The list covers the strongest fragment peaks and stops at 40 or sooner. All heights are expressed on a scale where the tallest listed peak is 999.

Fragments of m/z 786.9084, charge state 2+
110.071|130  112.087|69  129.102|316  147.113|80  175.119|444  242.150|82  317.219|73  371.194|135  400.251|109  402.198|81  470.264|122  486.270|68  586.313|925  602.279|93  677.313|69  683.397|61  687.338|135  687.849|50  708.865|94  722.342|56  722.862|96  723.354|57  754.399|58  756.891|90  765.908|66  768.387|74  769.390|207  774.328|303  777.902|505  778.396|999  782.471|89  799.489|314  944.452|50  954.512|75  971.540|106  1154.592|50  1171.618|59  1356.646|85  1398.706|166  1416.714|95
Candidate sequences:
  KASDAEGDVAALNRR, probability 0.90
Mods: none; Molecular formula: C63H109N23O24; Calculated mass: 1571.8016 Da; Share of listed intensity explained: 73%; Bonds covered: 6 of 14; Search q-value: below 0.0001; From protein: Isoform 2 of Tropomyosin alpha-4 chain (TPM4, P67936-2); Position in protein: 77-91; Observed mass: 1571.802 Da; Residues the ladder does not order: S3-D4, A5-E6, G7-D8, V9-R14
Peak annotations:
175.119 y1
799.489 y7
400.251 y7²⁺
971.540 y9
486.270 y9²⁺
1171.618 y11
586.313 y11²⁺
687.338 y13²⁺
722.862 y14²⁺
402.198 b4
602.279 b6
774.328 b8
1398.706 b14
683.397 y6-NH3
782.471 y7-NH3
954.512 y9-NH3
1154.592 y11-NH3
1356.646 y13-NH3
777.902 precursor-H2O²⁺
778.396 precursor-NH3²⁺
242.150 internal VAA
112.087 immonium R-NH3

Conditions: The biological material was derived from Homo sapiens. Recorded for this sample: material: integrin adhesion complexes from keratinocytes; time: 72 h culture; extract: DTBP-crosslinked integrin adhesion complex isolation, in-gel trypsin digestion. Cleavage enzyme: trypsin. MS/MS acquired on Q Exactive HF.